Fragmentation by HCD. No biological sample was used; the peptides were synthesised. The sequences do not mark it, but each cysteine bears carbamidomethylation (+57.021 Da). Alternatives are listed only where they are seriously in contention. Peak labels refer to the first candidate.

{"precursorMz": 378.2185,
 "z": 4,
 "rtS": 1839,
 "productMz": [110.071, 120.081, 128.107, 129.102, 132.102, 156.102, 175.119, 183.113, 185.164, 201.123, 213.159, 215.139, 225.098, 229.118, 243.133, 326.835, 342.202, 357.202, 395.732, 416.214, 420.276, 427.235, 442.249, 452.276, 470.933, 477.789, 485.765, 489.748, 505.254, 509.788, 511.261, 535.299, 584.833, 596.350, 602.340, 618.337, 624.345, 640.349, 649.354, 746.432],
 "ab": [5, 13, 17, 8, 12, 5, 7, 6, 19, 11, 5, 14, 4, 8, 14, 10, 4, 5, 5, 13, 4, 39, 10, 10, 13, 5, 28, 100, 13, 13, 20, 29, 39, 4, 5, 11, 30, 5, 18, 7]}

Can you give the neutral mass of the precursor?
Applying (m/z − 1.00728) × 4 yields 1508.845 Da.

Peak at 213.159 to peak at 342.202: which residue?
For a gap of 129.043, the match is glutamate (E), with residue mass 129.043.

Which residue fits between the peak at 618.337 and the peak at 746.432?
The step is 128.095; lysine (K) has residue mass 128.095 and matches it.

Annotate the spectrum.
y1 +R 175.12, y4 +GLC 505.25, y5 +I 618.34, y6 +K 746.43, y7^2 +H 442.25, y8^2 +S 485.77, y9^2 +V 535.30, y9^3 357.20, y10^2 +V 584.83, y11^2 +E 649.35, y12^3 +L 470.93, b2 +VL 213.16, b3 +E 342.20, y11-H2O^2 640.35, a2 185.16, imm. H 110.07

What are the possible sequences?
- VLEVVSHKIGLCR [0.99]

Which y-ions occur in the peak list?
y1, y4, y5, y6, y7, y8, y9, y10, y11 and y12.

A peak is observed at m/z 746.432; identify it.
m/z 746.432 is y6: the last 6 residues (KIGLCR), charge 1+.

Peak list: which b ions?
b2 and b3.